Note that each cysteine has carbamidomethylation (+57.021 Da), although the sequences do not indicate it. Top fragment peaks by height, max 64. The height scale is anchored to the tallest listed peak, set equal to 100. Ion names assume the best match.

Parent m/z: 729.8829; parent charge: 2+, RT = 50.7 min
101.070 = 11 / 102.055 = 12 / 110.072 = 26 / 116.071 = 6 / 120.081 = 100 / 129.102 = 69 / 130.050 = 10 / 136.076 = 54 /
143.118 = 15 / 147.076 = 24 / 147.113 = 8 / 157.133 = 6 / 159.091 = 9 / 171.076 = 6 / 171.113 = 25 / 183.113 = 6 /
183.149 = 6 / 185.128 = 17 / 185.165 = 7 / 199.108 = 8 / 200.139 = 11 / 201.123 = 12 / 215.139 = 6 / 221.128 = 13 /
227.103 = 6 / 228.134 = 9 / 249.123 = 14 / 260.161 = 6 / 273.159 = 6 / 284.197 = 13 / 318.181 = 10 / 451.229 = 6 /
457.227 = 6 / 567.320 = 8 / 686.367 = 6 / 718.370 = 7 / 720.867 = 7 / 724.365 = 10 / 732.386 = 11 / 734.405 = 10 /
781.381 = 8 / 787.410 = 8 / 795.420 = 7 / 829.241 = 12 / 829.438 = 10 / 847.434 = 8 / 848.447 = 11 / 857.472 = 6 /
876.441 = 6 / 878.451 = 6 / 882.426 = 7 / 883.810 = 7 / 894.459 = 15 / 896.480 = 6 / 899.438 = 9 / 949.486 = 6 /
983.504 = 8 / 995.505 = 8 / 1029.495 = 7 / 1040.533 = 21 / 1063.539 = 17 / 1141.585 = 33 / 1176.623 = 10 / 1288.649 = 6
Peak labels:
* 101.07 = immonium Q
* 102.06 = immonium E
* 110.07 = immonium H
* 120.08 = immonium F
* 130.05 = y_1-NH3+
* 143.12 = a_2+
* 147.08 = y_1+
* 171.11 = b_2+
* 260.16 = y_2+
* 318.18 = b_3+
* 567.32 = y_5+
* 720.87 = p-H2O++
* 795.42 = y_7+
* 896.48 = y_8+
* 983.50 = y_9+
* 1040.53 = y_10+
* 1141.59 = y_11+
* 1288.65 = y_12+
Peptide: VAFTGSTEVGHLIQ
Confidence: 0.99
PTMs: none | Formula: C65H103N17O21 | Theoretical neutral mass: 1457.7514 Da | Precursor error: -0.1 ppm | Measured neutral mass: 1457.751 Da

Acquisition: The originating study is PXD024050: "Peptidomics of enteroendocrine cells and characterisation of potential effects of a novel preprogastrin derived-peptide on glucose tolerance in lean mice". Sampled organism(s): Mus musculus. Proteins were cut into peptides with trypsin. These spectra were measured on Q Exactive.